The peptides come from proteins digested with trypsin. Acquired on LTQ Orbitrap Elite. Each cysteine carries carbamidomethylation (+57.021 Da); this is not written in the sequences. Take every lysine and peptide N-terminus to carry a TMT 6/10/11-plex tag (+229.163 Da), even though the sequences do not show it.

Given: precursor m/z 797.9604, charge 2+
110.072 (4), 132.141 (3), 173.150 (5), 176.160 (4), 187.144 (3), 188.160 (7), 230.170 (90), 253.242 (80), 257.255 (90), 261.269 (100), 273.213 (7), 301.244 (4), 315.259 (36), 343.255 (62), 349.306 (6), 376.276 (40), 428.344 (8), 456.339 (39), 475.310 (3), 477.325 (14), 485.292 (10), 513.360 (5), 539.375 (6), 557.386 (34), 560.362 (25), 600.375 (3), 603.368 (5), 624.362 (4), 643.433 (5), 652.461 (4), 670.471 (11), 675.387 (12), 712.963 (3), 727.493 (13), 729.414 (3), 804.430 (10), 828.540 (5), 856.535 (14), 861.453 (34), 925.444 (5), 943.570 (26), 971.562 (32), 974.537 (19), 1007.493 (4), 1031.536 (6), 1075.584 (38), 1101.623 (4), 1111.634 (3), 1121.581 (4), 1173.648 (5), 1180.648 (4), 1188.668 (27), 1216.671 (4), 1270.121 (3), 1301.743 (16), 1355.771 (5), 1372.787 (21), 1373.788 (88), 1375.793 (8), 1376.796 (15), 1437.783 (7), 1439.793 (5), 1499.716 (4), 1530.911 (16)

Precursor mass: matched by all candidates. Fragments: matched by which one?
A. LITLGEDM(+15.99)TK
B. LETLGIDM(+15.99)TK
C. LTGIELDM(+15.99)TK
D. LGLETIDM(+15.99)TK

Final answer: A, LITLGEDM(+15.99)TK.

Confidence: very strong, 99%
Peak identities:
- 230.170: tag ion
- 343.255: b_1
- 376.276: y_1
- 456.339: b_2
- 1075.584: y_8-CH4SO
- 315.259: a_1
- 861.453: y_6-CH4SO
- 557.386: b_3
- 971.562: b_7
- 1188.668: y_9-CH4SO
- 943.570: a_7
- 560.362: y_3-CH4SO
- 974.537: y_7-CH4SO
- 477.325: y_2
- 856.535: b_6
- 727.493: b_5
- 675.387: y_4-CH4SO
- 670.471: b_4
- 804.430: y_5-CH4SO
- 428.344: a_2
- 539.375: b_3-H2O
- 828.540: a_6
- 925.444: y_6
- 652.461: b_4-H2O
- 1121.581: y_8-H2O
- 624.362: y_3